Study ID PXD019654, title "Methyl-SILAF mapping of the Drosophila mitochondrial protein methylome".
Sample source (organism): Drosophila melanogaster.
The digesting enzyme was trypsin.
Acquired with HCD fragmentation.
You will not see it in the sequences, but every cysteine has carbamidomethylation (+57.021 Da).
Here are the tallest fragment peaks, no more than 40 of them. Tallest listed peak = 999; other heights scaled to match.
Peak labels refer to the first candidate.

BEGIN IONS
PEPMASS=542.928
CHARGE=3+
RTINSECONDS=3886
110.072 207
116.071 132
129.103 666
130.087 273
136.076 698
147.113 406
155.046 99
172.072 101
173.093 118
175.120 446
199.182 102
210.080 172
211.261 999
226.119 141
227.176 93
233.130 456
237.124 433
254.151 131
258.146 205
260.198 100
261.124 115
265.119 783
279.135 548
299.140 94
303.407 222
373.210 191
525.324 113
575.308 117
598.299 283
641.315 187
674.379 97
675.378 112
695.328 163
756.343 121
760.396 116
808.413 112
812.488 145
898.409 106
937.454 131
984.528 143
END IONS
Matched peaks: {"H immonium": 110.07, "Y immonium": 136.08, "b2-NH3": 155.05, "b2": 172.07, "y1": 175.12, "y11(2+)": 598.30, "y5": 641.32, "y6": 756.34, "y8": 898.41}
Putative peptide: GNPYPSLAADHSQNR
Reliability: fairly confident
Calculated monoisotopic mass: 1625.7546 Da | Bonds covered: 6 of 14 | Order not shown by the fragments: G1-N2, P3-Y4, P5-L7, H11-N14